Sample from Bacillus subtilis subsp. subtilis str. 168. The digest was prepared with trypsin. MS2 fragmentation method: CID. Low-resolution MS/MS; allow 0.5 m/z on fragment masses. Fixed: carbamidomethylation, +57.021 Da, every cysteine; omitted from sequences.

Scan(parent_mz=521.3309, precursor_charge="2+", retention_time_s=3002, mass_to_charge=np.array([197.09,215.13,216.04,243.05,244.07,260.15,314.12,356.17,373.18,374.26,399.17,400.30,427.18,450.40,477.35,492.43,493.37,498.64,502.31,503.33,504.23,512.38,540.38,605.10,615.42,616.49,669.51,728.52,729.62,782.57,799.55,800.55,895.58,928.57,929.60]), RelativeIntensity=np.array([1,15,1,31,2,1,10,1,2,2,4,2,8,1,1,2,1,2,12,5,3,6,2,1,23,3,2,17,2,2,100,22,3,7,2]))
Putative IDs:
* IEALIELLK (99%)
Chemical formula: C49H88N10O14; Calculated monoisotopic mass: 1040.6481 Da; Mass error: -0.9 ppm; Bonds covered: 6 of 8; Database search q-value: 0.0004; Species: Bacillus subtilis
Peak labels: 215.13 a(2), 243.05 b(2), 314.12 b(3), 399.17 a(4), 427.18 b(4), 502.31 y(4), 503.33 y(4) iso1, 540.38 b(5), 615.42 y(5), 616.49 y(5) iso1, 728.52 y(6), 729.62 y(6) iso1, 799.55 y(7), 800.55 y(7) iso1, 895.58 b(8), 928.57 y(8), 929.60 y(8) iso1